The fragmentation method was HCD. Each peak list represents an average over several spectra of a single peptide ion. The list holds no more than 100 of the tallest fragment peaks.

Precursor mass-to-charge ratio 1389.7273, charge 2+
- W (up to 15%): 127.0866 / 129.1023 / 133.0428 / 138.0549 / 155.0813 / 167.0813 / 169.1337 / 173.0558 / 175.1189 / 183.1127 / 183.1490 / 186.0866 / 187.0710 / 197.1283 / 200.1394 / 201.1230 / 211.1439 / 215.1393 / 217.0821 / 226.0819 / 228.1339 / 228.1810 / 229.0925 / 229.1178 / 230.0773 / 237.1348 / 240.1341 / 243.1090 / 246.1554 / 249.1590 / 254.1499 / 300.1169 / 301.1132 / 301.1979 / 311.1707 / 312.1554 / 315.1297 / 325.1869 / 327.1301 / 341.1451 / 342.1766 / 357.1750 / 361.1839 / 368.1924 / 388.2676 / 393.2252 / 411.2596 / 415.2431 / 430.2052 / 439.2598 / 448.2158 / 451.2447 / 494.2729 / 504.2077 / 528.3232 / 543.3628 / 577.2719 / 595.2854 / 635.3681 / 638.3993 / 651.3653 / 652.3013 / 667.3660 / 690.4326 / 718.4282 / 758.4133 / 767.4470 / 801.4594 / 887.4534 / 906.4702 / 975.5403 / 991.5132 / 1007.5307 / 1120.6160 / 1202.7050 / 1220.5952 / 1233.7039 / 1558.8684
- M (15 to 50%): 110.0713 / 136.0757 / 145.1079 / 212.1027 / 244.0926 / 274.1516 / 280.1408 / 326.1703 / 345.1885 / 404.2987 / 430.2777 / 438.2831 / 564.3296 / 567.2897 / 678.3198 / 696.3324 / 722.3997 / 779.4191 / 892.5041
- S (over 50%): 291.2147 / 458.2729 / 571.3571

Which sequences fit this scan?
#1 (itraq4)-EALLFTGDNDPLDILDIGSAC(cam)LK(itraq4): secure, 99%

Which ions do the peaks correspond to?
133.0428 [imm(C(cam))] | 145.1079 [intact tag] | 173.0558 [int. GD] | 183.1490 [int. PL-CO] | 201.1230 [int. LD-CO] | 211.1439 [int. PL] | 229.1178 [int. LD] | 230.0773 [int. DN] | 246.1554 [a1] | 274.1516 [b1] | 291.2147 [y1] | 326.1703 [int. DPL] | 327.1301 [int. NDP] | 345.1885 [b2] | 404.2987 [y2] | 430.2777 [a3] | 439.2598 [int. PLDI] | 458.2729 [b3] | 543.3628 [a4] | 564.3296 [y3] | 571.3571 [b4] | 635.3681 [y4] | 667.3660 [int. PLDILD] | 690.4326 [a5] | 718.4282 [b5] | 722.3997 [y5] | 779.4191 [y6] | 801.4594 [b6-H2O] | 892.5041 [y7] | 991.5132 [b8] | 1007.5307 [y8] | 1120.6160 [y9] | 1220.5952 [b10] | 1233.7039 [y10] | 1558.8684 [y13]

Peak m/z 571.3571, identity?
mz=571.3571; ion=b4; description=the first 4 residues (EALL), charge 1+

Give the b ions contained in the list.
b1, b2, b3, b4, b5, b8 and b10.

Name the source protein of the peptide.
Probable inorganic pyrophosphatase (MAL3P6.3, O77392), residues 191 to 213.